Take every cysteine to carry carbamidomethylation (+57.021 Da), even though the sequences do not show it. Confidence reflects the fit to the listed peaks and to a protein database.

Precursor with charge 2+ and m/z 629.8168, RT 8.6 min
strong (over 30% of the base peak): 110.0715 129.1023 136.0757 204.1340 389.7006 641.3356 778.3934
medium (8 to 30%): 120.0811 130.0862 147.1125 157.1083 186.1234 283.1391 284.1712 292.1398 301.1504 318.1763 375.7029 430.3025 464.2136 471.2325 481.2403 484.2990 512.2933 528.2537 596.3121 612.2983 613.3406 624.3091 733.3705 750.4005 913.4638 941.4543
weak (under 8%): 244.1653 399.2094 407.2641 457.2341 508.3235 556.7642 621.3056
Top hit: RQNLEHYNGK
Confidence: 99%
Next best: none
PTMs: none
Chemical formula: C53H83N19O17
Monoisotopic mass: 1257.6214 Da
Mass error: -1.9 ppm
Intensity explained: 85%
Backbone bonds with an ion: 7 of 9
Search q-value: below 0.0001
Neutral mass: 1257.619 Da
Labelled peaks:
110.0715 Imm-H
129.1023 y1-H2O
130.0862 y1-NH3
136.0757 Imm-Y
147.1125 y1
186.1234 y2-H2O
204.1340 y2
301.1504 y3-NH3
318.1763 y3
389.7006 b6 2+
399.2094 b3
464.2136 y4-NH3
471.2325 b7 2+
481.2403 y4
484.2990 a4
512.2933 b4
528.2537 b8 2+
556.7642 b9 2+
613.3406 a5
621.3056 precursor-NH3 2+
624.3091 b5-NH3
641.3356 b5
750.4005 a6
778.3934 b6
913.4638 a7
941.4543 b7

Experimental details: In terms of species, the sample is from Mus musculus. Experimental condition: fraction: SAX fraction pH 11. The proteins had been digested by trypsin. Precursor fragmentation: HCD.